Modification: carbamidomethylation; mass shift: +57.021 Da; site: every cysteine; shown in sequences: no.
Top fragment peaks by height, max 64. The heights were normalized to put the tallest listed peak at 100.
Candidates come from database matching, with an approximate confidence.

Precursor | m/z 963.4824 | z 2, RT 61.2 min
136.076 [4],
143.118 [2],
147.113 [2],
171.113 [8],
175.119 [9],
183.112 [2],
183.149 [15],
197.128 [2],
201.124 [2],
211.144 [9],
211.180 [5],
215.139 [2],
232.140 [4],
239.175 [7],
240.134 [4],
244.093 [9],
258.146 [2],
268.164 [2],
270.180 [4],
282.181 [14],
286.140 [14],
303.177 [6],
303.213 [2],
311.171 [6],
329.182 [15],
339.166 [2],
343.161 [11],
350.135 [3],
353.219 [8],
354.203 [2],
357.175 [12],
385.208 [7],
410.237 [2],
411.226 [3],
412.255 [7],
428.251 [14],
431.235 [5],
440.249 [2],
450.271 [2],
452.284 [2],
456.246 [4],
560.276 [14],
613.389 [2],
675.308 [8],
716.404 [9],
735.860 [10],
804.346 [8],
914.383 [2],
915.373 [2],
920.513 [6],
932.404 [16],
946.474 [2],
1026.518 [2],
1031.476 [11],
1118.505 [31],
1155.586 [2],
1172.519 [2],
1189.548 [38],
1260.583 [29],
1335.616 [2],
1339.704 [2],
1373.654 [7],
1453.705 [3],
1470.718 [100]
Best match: VADGLPLAASVQEDEQAGR
ID confidence: very high, 99%
Mass error: +0.6 ppm
Share of listed intensity explained: 82%
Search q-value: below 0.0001
Order not shown by the fragments: V1-A2
Annotation:
136.076 [4] = ?,
143.118 [2] = a2,
147.113 [2] = ?,
171.113 [8] = b2,
175.119 [9] = y1,
183.112 [2] = ?,
183.149 [15] = int(LP-CO),
197.128 [2] = ?,
201.124 [2] = ?,
211.144 [9] = int(LP),
211.180 [5] = ?,
215.139 [2] = ?,
232.140 [4] = y2,
239.175 [7] = ?,
240.134 [4] = ?,
244.093 [9] = int(ADG),
258.146 [2] = a3,
268.164 [2] = int(GLP),
270.180 [4] = ?,
282.181 [14] = int(PLA),
286.140 [14] = b3,
303.177 [6] = y3,
303.213 [2] = ?,
311.171 [6] = ?,
329.182 [15] = int(AASV),
339.166 [2] = int(VQE-H2O),
343.161 [11] = b4,
350.135 [3] = ?,
353.219 [8] = int(PLAA),
354.203 [2] = ?,
357.175 [12] = int(VQE),
385.208 [7] = ?,
410.237 [2] = ?,
411.226 [3] = ?,
412.255 [7] = ?,
428.251 [14] = a5,
431.235 [5] = y4,
440.249 [2] = int(PLAAS),
450.271 [2] = ?,
452.284 [2] = ?,
456.246 [4] = b5,
560.276 [14] = y5,
613.389 [2] = ?,
675.308 [8] = y6,
716.404 [9] = ?,
735.860 [10] = y14++,
804.346 [8] = y7,
914.383 [2] = ?,
915.373 [2] = y8-NH3,
920.513 [6] = ?,
932.404 [16] = y8,
946.474 [2] = ?,
1026.518 [2] = ?,
1031.476 [11] = y9,
1118.505 [31] = y10,
1155.586 [2] = ?,
1172.519 [2] = y11-NH3,
1189.548 [38] = y11,
1260.583 [29] = y12,
1335.616 [2] = ?,
1339.704 [2] = ?,
1373.654 [7] = y13,
1453.705 [3] = y14-NH3,
1470.718 [100] = y14

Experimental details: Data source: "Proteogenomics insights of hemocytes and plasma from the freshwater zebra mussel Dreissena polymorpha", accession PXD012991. Sample: Dreissena polymorpha. The protease used was trypsin. Mass spectrometer used: Q Exactive.